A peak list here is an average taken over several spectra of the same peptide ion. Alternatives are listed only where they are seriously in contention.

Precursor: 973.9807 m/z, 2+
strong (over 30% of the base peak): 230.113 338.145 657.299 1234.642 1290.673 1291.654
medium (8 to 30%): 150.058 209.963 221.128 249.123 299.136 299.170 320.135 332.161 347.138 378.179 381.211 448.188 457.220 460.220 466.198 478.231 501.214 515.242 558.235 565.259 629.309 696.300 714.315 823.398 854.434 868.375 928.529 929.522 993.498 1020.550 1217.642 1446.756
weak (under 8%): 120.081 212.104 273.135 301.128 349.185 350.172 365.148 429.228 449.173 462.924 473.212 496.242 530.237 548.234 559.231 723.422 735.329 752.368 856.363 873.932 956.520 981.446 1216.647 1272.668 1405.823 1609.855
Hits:
- AEHYGVPVILHTDHC[Carbamidomethyl]AK: 99%
Elemental formula: C86H131N25O25S
Protein's organism: Escherichia coli
Marked peaks: y3 +C[Carbamidomethyl]AK 378.179 | y4 +H 515.242 | y7 +HTD 868.375 | y8 +L 981.446 | y11 +PVI 1290.673 | y13 +GV 1446.756 | y14 +Y 1609.855 | y15(2+) +H 873.932 | b3 +AEH 338.145 | b4 +Y 501.214 | b5 +G 558.235 | b6 +V 657.299 | b11 1216.647 | y11-18 1272.668 | b3-18 320.135 | a4 473.212 | a5 530.237 | a6 629.309 | int(HYGV) 457.220 | b5 isotope 559.231 | b11 isotope 1217.642

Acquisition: The sample was obtained from Escherichia coli. Fragmented by HCD.